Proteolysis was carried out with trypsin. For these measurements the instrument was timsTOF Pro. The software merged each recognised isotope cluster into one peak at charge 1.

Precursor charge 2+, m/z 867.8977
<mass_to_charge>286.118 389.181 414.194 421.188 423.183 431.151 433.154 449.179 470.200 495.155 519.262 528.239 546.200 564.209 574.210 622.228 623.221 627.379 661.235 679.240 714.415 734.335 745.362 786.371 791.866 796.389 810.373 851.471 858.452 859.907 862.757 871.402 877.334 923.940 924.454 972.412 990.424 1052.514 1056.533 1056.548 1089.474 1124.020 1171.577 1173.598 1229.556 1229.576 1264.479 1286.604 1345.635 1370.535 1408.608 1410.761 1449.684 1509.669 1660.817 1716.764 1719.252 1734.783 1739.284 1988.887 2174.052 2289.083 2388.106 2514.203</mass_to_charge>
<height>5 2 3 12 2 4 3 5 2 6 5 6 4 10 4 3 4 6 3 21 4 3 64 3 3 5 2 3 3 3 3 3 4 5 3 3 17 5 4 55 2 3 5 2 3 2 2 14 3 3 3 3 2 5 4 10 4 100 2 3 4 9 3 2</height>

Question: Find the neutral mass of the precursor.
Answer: 1733.781 Da, from (m/z − 1.00728) × 2.

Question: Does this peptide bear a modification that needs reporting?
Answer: No reportable modification.

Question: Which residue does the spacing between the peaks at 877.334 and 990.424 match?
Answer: Peak-to-peak difference 113.090; matches leucine or isoleucine (L/I), residue mass 113.084.

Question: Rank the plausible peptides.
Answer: {"GPMYDDPTLPEGWTR": "very strong, 99%"}

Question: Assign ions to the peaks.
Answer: b3 (286.118) | a4 (421.188) | b4 (449.179) | y4 (519.262) | b5-H2O (546.200) | b5 (564.209) | b6-H2O (661.235) | b6 (679.240) | y6 (745.362) | y7 (858.452) | b8 (877.334) | b9-H2O (972.412) | b9 (990.424) | y9 (1056.548) | y10 (1171.577) | y11 (1286.604) | y12 (1449.684) | p (1734.783)

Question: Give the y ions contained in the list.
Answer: y4, y6, y7, y9, y10, y11 and y12.

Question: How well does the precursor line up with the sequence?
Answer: Theory gives m/z 867.8932; the error is then +5.1 ppm.

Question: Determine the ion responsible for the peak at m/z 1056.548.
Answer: That's y9 at m/z 1056.548, in other words the last 9 residues (PTLPEGWTR), charge 1+.

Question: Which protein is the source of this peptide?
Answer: Methyl-CpG-binding protein 2 (Mecp2, Q9Z2D6), residues 92 to 106.